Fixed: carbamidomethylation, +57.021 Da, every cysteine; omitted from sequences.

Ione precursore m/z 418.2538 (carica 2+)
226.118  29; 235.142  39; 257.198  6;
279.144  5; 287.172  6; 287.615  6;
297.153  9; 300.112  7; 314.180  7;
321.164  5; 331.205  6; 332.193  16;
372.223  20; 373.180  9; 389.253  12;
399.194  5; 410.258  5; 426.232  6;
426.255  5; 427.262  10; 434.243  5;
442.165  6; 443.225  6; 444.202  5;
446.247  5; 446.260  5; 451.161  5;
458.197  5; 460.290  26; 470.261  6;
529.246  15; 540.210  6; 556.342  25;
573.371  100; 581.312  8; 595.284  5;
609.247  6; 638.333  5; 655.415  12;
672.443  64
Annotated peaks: {"235.142": "a2", "257.198": "y2-18", "314.180": "internal ANK", "372.223": "y3-17", "389.253": "y3", "460.290": "y4", "556.342": "y5-17", "573.371": "y5", "655.415": "y6-17", "672.443": "y6"}
Peptide: YVLANKK [confident]
Modifications: none
Molecular formula: C39H66N10O10
Precursor error: -3.9 ppm
Intensity explained: 58%
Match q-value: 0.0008
Precursor neutral mass: 834.493 Da
Residues the ladder does not order: N5-K7

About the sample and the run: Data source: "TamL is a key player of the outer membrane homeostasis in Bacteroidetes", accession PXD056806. The sample was obtained from Flavobacterium johnsoniae. Experimental condition: medium: CYE medium. Enzymatic digestion was performed using trypsin. MS used: timsTOF Pro.